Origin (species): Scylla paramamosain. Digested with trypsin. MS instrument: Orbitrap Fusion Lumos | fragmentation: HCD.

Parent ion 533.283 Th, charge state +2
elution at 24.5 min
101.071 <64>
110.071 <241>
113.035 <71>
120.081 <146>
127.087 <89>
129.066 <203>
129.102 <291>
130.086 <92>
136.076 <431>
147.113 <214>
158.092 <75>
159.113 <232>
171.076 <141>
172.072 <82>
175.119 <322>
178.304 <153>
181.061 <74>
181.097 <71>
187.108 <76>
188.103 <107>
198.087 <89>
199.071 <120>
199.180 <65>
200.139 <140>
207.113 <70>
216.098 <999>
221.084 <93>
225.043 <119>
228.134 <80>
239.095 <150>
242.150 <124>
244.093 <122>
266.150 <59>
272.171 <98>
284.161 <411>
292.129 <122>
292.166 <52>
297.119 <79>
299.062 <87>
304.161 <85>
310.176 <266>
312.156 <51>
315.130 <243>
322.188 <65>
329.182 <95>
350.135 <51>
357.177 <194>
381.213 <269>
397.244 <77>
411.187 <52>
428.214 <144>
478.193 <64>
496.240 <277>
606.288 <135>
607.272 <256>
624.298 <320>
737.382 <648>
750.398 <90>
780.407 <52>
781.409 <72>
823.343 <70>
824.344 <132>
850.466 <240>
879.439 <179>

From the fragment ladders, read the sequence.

In neutral form, the 2+ precursor at m/z 533.283 has a mass of 1064.551 Da.

y ladder from the C-terminus, baseline water + proton = 19.018:
y1 147.113: +128.095 = K
y2 310.176: +163.063 = Y
y3 381.213: +71.037 = A
y4 496.240: +115.027 = D
y5 624.298: +128.058 = Q
y6 737.382: +113.084 = L/I
y7 850.466: +113.084 = L/I
Remaining mass between the last y ion and MH+: 215.09 = perhaps N + T, or Q + S (order unknown)

From the N-terminus, the b series, with one proton (1.007) as its origin:
b2 216.098: +215.091 = perhaps N + T, or Q + S (order unknown)
b3 329.182: +113.084 = L/I

The steps fix [gap 215.091]LLQDAYK, where a mass stands for residues that they leave open. L = Leu or Ile.

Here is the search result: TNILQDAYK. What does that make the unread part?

215.091 Da is TN, whose residues add up to 215.091.
Total: 1064.550 Da calculated, 1064.551 Da from the precursor.

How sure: secure, 99%
Peak annotations: imm(Q) at 101.071, y1-H2O at 129.102, y1-NH3 at 130.086, imm(Y) at 136.076, y1 at 147.113, a2 at 188.103, b2-H2O at 198.087, b2-NH3 at 199.071, int. NI-CO at 200.139, b2 at 216.098, int. NI at 228.134, int. LQ at 242.150, int. QD at 244.093, y2-H2O at 292.166, y2 at 310.176, b3-NH3 at 312.156, int. QDA at 315.130, b3 at 329.182, int. DAY at 350.135, int. LQD at 357.177, y3 at 381.213, int. LQDA at 428.214, int. QDAY at 478.193, y4 at 496.240, y5-H2O at 606.288, y5-NH3 at 607.272, y5 at 624.298, y6 at 737.382, y7 at 850.466